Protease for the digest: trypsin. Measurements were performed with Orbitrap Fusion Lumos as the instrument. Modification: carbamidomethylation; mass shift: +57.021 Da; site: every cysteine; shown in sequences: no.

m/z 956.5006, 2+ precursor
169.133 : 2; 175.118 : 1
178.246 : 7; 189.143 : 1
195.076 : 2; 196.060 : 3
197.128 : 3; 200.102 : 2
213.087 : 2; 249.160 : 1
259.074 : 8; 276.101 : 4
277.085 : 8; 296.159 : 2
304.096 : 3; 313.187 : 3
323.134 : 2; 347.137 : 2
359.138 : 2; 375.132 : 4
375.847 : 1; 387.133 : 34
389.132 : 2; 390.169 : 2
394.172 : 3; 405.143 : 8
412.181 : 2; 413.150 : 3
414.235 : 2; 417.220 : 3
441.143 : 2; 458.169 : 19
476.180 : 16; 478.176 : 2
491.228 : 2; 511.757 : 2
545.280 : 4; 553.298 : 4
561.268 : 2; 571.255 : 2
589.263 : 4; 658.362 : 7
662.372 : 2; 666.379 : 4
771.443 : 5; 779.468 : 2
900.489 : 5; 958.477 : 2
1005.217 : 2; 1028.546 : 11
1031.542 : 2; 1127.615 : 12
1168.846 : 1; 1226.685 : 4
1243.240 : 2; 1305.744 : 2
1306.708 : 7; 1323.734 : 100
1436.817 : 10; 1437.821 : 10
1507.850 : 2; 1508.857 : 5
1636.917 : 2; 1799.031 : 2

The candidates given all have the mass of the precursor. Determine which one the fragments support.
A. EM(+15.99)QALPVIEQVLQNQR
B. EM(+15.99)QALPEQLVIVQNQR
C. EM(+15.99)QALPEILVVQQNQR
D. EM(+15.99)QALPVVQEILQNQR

D, namely EM(+15.99)QALPVVQEILQNQR. Match counts for b and y ions: 14 for A, 12 for B, 12 for C and 17 for D.

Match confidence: 99%
Fragment assignments: y1 = 175.118 | y3 = 417.220 | y4 = 545.280 | y5 = 658.362 | y6 = 771.443 | y7 = 900.489 | y8 = 1028.546 | y9 = 1127.615 | y10 = 1226.685 | y11 = 1323.734 | y11²⁺ = 662.372 | y12 = 1436.817 | y13 = 1507.850 | b2 = 277.085 | b3 = 405.143 | b4 = 476.180 | b5 = 589.263 | y11-NH3 = 1306.708 | b2-CH4SO = 213.087 | b2-H2O = 259.074 | b3-H2O = 387.133 | b4-CH4SO = 412.181 | b4-H2O = 458.169 | b5-H2O = 571.255 | a5 = 561.268 | int(PV-CO) = 169.133 | int(PV) = 197.128 | int(QA) = 200.102 | int(M(+15.99)Q) = 276.101 | int(QAL) = 313.187 | int(M(+15.99)QA) = 347.137 | int(PVVQE) = 553.298 | int(PVVQEI) = 666.379 | y12 13C = 1437.821